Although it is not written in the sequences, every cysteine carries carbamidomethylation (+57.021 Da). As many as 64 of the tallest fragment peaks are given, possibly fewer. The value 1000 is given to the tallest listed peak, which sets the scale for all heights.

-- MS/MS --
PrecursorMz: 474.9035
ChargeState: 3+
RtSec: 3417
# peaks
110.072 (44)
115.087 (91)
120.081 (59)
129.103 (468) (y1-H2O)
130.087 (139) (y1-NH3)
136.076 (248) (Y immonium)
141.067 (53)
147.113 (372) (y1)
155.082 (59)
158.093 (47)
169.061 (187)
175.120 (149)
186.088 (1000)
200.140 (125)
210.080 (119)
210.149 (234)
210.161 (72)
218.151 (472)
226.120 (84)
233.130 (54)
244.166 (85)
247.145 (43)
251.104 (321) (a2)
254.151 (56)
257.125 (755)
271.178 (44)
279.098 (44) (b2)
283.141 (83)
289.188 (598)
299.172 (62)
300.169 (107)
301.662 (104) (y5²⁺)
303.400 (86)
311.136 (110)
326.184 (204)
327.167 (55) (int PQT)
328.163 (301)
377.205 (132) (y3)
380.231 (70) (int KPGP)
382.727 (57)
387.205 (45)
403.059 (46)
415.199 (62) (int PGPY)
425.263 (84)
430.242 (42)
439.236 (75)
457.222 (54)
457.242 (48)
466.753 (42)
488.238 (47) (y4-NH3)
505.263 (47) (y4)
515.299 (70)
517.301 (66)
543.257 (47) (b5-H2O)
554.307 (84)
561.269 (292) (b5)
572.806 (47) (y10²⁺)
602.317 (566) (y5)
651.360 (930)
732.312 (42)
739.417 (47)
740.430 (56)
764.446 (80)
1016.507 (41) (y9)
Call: DYKPGPYPQTEK (secure, 99%)
Chemical formula: C65H95N15O21 | Mass error: +4.2 ppm | Share of listed intensity explained: 30% | Bond coverage: 7 of 11 | Neutral mass: 1421.689 Da | Residues the ladder does not order: D1-Y2, P4-G5, P6-Y7, T10-E11

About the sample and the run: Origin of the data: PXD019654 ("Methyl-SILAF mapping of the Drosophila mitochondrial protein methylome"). In terms of species, the sample is from Drosophila melanogaster. Protease: trypsin. Peptides were fragmented with HCD.